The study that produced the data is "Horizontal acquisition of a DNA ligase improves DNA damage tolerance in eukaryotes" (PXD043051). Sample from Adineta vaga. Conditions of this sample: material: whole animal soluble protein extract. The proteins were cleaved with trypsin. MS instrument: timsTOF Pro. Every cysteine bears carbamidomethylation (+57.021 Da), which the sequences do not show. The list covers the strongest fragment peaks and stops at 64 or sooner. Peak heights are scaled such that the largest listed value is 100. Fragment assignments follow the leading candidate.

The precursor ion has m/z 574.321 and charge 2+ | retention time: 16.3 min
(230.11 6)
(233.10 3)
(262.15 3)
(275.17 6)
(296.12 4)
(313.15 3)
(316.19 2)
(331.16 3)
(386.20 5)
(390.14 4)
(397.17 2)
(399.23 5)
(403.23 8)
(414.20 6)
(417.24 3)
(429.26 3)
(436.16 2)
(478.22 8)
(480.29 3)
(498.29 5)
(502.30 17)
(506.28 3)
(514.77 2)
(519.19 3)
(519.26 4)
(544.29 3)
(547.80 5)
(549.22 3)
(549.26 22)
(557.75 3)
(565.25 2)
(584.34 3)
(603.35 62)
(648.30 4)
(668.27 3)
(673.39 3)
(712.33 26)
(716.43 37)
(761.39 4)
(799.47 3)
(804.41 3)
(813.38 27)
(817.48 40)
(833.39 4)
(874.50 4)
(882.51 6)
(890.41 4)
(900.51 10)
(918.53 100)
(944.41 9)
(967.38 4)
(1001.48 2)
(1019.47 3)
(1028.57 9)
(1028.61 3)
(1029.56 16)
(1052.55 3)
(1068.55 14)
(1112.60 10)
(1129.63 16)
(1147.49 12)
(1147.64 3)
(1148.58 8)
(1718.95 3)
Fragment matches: 275.17 is y3 | 403.23 is y4 | 502.30 is y5 | 603.35 is y6 | 716.43 is y7 | 817.48 is y8 | 918.53 is y9 | 230.11 is b2 | 331.16 is b3 | 386.20 is y4-17 | 799.47 is y8-18 | 900.51 is y9-18 | 1028.57 is y10-18 | 1029.56 is y10-17 | 313.15 is b3-18 | 414.20 is b4-18
Top candidate: TQTTITVQGAK (prob. 99%)
Elemental formula: C48H86N14O18
Calculated mass: 1146.6245 Da
Intensity explained: 54%
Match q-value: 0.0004
Observed mass: 1146.627 Da
Order not shown by the fragments: T1-Q2, G9-K11